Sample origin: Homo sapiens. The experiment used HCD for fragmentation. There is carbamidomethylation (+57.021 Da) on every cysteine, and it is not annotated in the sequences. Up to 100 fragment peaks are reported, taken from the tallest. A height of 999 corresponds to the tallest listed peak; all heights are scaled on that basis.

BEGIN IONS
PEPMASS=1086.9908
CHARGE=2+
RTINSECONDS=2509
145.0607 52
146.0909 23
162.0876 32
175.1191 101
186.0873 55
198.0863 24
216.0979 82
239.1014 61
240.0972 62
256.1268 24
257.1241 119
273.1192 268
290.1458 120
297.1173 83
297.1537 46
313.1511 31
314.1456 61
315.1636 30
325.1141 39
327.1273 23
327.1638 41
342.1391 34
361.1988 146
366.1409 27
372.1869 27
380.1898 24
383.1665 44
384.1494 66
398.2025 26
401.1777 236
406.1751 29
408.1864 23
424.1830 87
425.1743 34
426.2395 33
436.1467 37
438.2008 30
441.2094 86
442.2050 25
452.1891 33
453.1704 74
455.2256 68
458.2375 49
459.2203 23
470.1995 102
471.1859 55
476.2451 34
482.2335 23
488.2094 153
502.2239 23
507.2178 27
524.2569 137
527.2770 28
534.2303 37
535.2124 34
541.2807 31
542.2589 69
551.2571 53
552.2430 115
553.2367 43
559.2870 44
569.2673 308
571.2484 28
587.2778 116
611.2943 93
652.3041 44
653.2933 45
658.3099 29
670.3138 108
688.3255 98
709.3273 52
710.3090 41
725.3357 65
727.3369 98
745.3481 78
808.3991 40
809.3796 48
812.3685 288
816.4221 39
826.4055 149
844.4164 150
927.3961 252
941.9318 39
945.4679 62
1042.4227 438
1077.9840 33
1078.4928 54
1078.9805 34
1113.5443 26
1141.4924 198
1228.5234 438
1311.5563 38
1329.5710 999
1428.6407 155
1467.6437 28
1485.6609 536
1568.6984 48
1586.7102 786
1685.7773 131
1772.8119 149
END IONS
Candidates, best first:
1. SGQQSVTGVTSVDDSNSYWR	near certain, 99%
Elemental formula: C90H137N27O36
Theoretical neutral mass: 2171.9720 Da
Error: -2.3 ppm
Matched intensity: 78%
Cleavages seen: 18 of 19
Organism: Homo sapiens
Labelled peaks: 175.1191 [y1] | 361.1988 [y2] | 524.2569 [y3] | 611.2943 [y4] | 725.3357 [y5] | 812.3685 [y6] | 927.3961 [y7] | 1042.4227 [y8] | 1141.4924 [y9] | 1228.5234 [y10] | 1329.5710 [y11] | 1428.6407 [y12] | 1485.6609 [y13] | 1586.7102 [y14] | 1685.7773 [y15] | 1772.8119 [y16] | 145.0607 [b2] | 273.1192 [b3] | 401.1777 [b4] | 488.2094 [b5] | 587.2778 [b6] | 688.3255 [b7] | 745.3481 [b8] | 844.4164 [b9] | 945.4679 [b10] | 1311.5563 [y11-H2O] | 1467.6437 [y13-H2O] | 1568.6984 [y14-H2O] | 941.9318 [y17-H2O^2+] | 383.1665 [b4-H2O] | 384.1494 [b4-NH3] | 470.1995 [b5-H2O] | 471.1859 [b5-NH3] | 569.2673 [b6-H2O] | 670.3138 [b7-H2O] | 727.3369 [b8-H2O] | 826.4055 [b9-H2O] | 1113.5443 [b12-H2O] | 559.2870 [a6] | 816.4221 [a9] | 1077.9840 [prec-H2O^2+] | 186.0873 [internal-GQ] | 198.0863 [internal-QS-H2O] | 216.0979 [internal-QS] | 257.1241 [internal-QQ] | 297.1537 [internal-QSV-H2O] | 314.1456 [internal-GQQ] | 315.1636 [internal-QSV] | 1078.4928 [prec-H2O^2+ 13C]